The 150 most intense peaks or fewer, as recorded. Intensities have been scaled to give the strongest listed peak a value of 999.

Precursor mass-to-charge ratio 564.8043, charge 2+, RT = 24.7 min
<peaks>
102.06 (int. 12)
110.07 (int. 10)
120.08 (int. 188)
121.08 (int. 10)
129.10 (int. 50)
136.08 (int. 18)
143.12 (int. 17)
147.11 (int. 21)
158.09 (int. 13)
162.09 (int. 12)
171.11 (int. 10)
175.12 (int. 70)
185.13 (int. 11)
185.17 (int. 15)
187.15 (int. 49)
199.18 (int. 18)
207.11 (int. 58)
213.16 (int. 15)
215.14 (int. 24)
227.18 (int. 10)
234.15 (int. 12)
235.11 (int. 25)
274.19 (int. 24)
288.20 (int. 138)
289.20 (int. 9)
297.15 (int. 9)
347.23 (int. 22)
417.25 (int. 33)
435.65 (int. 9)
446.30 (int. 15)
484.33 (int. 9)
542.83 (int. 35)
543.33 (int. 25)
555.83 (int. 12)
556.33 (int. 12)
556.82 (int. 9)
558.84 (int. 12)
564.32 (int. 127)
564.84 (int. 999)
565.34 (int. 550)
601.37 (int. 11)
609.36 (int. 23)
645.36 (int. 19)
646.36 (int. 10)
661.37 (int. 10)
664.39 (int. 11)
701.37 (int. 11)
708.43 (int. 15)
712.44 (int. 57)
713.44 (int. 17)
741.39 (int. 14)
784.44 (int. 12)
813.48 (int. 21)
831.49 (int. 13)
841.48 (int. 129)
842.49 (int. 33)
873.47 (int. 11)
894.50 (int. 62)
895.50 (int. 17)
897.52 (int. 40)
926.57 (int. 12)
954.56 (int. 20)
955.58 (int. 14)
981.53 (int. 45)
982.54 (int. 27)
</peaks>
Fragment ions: 147.11 -> y1 +K | 234.15 -> y2 +S | 347.23 -> y3 +L | 446.30 -> y4 +V | 609.36 -> y5 +Y | 708.43 -> y6 +V | 894.50 -> y8 +GE | 981.53 -> y9 +S | 235.11 -> b2 +FS | 129.10 -> y1-H2O | 207.11 -> a2 | 102.06 -> imm. E | 120.08 -> imm. F | 136.08 -> imm. Y | 121.08 -> imm. F isotope | 982.54 -> y9 isotope
Peptide matches:
- FSGEVYVLSK (prob. 99%)
Elemental formula: C53H81N11O16 | Theoretical neutral mass: 1127.5863 Da | Precursor mass error: +6.9 ppm | Share of listed intensity explained: 18% | Bond coverage: 8 of 9 | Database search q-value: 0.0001 | Species: Acididesulfobacillus acetoxydans
Probably mixed in: TLLRLDEIR (2+), giving 175.12 -> y1 | 215.14 -> b2 | 288.20 -> y2 | 417.25 -> y3 | 484.33 -> b4 | 645.36 -> y5 | 712.44 -> b6 | 841.48 -> b7 | 954.56 -> b8

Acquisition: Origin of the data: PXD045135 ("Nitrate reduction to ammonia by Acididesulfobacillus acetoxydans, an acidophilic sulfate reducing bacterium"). In terms of species, the sample is from Acididesulfobacillus acetoxydans. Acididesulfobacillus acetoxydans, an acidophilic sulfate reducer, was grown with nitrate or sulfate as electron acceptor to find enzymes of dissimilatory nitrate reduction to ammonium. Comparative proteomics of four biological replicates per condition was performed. Proteolysis was carried out with trypsin. Precursors were fragmented using HCD; instrument: Orbitrap Exploris 480.